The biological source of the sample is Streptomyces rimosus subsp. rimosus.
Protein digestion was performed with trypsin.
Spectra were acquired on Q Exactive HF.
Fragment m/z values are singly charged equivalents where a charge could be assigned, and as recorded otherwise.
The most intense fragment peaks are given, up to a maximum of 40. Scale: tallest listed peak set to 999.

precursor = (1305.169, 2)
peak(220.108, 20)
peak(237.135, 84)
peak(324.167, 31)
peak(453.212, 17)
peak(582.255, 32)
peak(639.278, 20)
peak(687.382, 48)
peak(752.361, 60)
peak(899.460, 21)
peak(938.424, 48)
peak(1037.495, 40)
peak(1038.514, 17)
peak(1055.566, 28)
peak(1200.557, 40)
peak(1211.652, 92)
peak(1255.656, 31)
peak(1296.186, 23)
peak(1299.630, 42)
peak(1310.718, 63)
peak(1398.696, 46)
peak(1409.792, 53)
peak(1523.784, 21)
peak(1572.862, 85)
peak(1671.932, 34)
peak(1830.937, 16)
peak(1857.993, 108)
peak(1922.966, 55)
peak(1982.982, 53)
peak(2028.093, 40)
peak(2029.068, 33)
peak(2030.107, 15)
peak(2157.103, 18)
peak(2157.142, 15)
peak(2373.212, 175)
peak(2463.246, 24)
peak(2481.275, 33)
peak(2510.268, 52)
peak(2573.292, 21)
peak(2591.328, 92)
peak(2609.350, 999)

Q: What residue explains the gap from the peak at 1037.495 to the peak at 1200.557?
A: Taking the difference yields 163.062, in agreement with tyrosine (Y), residue mass 163.063.

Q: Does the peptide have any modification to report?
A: The answer is no.

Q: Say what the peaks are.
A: y_8 (687.382); y_10 (899.460); y_11 (1055.566); y_13 (1211.652); y_14 (1310.718); y_15 (1409.792); y_16 (1572.862); y_17 (1671.932); y_19 (1857.993); y_21 (2028.093); y_22 (2157.142); y_24 (2373.212); y_25 (2510.268); b_2 (237.135); b_3 (324.167); b_4 (453.212); b_5 (582.255); b_6 (639.278); b_7 (752.361); b_9 (938.424); b_10 (1037.495); b_11 (1200.557); b_12 (1299.630); b_13 (1398.696); b_18 (1922.966); b_25 (2463.246); precursor (2609.350)

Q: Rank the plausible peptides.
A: VHSEEGLGEVYVVGVRPDAQGGGLGK [0.99]

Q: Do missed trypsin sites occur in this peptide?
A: Zero missed sites.